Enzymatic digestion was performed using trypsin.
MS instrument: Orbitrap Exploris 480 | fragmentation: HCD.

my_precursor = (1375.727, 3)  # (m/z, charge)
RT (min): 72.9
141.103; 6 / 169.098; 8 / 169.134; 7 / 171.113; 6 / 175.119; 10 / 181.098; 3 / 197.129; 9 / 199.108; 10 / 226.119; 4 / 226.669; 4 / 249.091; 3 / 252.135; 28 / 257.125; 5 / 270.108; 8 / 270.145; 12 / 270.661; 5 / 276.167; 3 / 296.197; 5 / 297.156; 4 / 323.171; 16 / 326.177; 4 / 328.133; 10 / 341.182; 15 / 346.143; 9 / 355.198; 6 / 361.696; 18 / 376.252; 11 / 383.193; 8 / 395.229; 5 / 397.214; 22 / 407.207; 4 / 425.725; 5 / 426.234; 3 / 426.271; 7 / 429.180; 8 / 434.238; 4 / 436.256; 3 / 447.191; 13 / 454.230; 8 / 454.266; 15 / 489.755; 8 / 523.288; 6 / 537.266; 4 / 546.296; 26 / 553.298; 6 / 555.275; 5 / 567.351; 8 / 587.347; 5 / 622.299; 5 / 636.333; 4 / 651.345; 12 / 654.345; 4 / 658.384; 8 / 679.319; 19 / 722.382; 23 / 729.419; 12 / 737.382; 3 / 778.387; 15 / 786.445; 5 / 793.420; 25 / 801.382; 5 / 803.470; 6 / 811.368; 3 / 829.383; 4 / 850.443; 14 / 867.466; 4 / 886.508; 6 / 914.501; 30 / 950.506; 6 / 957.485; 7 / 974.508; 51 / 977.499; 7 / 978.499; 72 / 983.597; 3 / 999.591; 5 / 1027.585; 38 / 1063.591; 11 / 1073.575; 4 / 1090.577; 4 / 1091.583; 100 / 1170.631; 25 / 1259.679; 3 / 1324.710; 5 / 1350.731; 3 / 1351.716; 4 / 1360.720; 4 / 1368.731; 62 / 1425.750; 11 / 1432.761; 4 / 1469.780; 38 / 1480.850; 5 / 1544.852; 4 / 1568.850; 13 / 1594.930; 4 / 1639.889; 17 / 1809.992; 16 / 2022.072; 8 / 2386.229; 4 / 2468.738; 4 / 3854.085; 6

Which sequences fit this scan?
[TMTpro]-AM[Oxidation]QAAGQIPATALLPTM[Oxidation]TPDGLAVTPTPVPVVGSQMTR [near certain]

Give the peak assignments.
1091.583 [b8] | 978.499 [b7] | 1368.731 [y13] | 974.508 [y9] | 1469.780 [y14] | 1027.585 [b8-CH4SO] | 914.501 [b7-CH4SO] | 252.135 [PAT-H2O internal] | 1170.631 [y11] | 793.420 [b5] | 722.382 [b4] | 679.319 [y6] | 1639.889 [y16] | 1809.992 [y18] | 778.387 [y7] | 341.182 [PATA internal] | 454.266 [PATAL internal] | 850.443 [b6] | 1568.850 [y15] | 447.191 [PTM[Oxidation]T internal] | 270.145 [PAT internal] | 651.345 [b3] | 729.419 [b5-CH4SO] | 376.252 [b1] | 1063.591 [a8] | 328.133 [PTM[Oxidation]-H2O internal] | 199.108 [PT internal] | 175.119 [y1] | 346.143 [PTM[Oxidation] internal] | 197.129 [PV internal] | 270.108 [PDG internal] | 658.384 [b4-CH4SO] | 169.098 [PA internal] | 454.230 [PDGLA internal] | 2022.072 [y20] | 383.193 [PDGL internal] | 567.351 [PATALL internal] | 957.485 [y9-NH3] | 169.134 [PV-CO internal] | 950.506 [a7] | 171.113 [GL internal] | 523.288 [b2] | 141.103 [PA-CO internal] | 553.298 [PDGLAV internal] | 587.347 [b3-CH4SO] | 257.125 [AGQ internal] | 622.299 [y5] | 395.229 [PTPV internal] | 296.197 [VPV internal] | 786.445 [b6-CH4SO] | 1480.850 [b13-CH4SO] | 1351.716 [y13-NH3] | 407.207 [y3] | 1544.852 [b13] | 1360.720 [b11] | 1073.575 [y10] | 1350.731 [y13-H2O] | 1259.679 [b10] | 276.167 [y2] | 249.091 [TM[Oxidation] internal] | 181.098 [PT-H2O internal]